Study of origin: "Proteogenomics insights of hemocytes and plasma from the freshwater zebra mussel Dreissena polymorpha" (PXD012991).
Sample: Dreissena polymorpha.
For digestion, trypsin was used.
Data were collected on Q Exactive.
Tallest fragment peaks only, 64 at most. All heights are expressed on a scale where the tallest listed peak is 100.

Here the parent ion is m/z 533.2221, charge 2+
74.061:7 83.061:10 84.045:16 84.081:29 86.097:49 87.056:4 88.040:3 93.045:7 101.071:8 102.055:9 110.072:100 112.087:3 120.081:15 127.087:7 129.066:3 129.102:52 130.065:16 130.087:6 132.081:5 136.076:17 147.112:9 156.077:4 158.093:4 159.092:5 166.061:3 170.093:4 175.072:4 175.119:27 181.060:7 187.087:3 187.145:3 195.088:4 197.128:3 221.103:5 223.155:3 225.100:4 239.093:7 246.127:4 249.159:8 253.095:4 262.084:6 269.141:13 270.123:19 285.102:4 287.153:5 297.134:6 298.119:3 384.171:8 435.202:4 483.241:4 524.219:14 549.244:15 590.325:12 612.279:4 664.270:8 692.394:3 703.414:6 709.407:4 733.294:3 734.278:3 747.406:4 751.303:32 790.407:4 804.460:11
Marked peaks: 175.119 is y1+, 435.202 is y3+, 549.244 is y4+, 664.270 is y5+, 751.303 is y6+, 158.093 is y1-NH3+, 733.294 is y6-H2O+, 734.278 is y6-NH3+, 297.134 is b2-H2O+, 298.119 is b2-NH3+, 101.071 is a1+, 287.153 is a2+, 524.219 is precursor-H2O++, 84.045 is immonium E-H2O, 87.056 is immonium N, 88.040 is immonium D, 102.055 is immonium E, 112.087 is immonium R-NH3, 159.092 is immonium W
Top hit: QWSDNMER
How sure: 90%
Molecular formula: C43H64N14O16S; Calculated mass: 1064.4345 Da; Precursor mass error: -4.6 ppm; Share of listed intensity explained: 26%; Cleavages seen: 5 of 7; Protein: Vinculin (DPMN_012852, A0A9D4N7T8); Protein positions: 575-582; Neutral mass: 1064.430 Da; Order not shown by the fragments: Q1-W2, M6-E7